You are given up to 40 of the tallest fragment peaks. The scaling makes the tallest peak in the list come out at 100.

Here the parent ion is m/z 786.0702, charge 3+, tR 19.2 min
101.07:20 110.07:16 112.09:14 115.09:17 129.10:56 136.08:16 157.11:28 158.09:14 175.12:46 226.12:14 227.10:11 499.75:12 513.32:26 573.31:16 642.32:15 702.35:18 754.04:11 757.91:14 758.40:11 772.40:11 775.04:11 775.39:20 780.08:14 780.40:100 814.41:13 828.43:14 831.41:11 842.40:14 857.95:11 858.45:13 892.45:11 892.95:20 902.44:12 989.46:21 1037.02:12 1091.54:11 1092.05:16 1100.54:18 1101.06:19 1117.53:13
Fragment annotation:
- prec-NH3(3+), 780.40
- y1, 175.12
- y1-H2O, 157.11
- y9, 989.46
- Q immonium, 101.07
- b15(2+) M+1, 892.95
- y6, 702.35
- y19(2+), 1100.54
- y5, 573.31
- y19-NH3(2+), 1092.05
- b5, 642.32
- R-NH3 immonium, 112.09
- y1-NH3, 158.09
- y13(2+), 757.91
- b7, 842.40
- prec-H2O(3+), 780.08
- y15(2+) M+1, 858.45
- a7, 814.41
- y10, 1117.53
- y8, 902.44
- b8(2+), 499.75
- b15(2+), 892.45
- y7, 831.41
- b19(2+), 1091.54
- y15(2+), 857.95
Proposed peptide: RQVEEAERLKQSAEEQAQAR
Confidence: 0.99
Not ruled out: nothing close
Mods: none; Chemical formula: C95H162N34O36; Calculated mass: 2355.1891 Da; Bond coverage: 11 of 19; Protein match: Plectin (PLEC, Q15149); Position in protein: 2246-2265; Observed mass: 2355.189 Da; Residues whose order the peaks leave open: Q2-E5, A6-E7, L9-K10, Q16-A19

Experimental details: Origin (species): Homo sapiens. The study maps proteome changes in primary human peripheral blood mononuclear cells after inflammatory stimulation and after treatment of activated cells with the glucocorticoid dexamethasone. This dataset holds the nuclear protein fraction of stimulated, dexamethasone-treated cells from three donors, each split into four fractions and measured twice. Enzyme: trypsin. Fragmentation: HCD.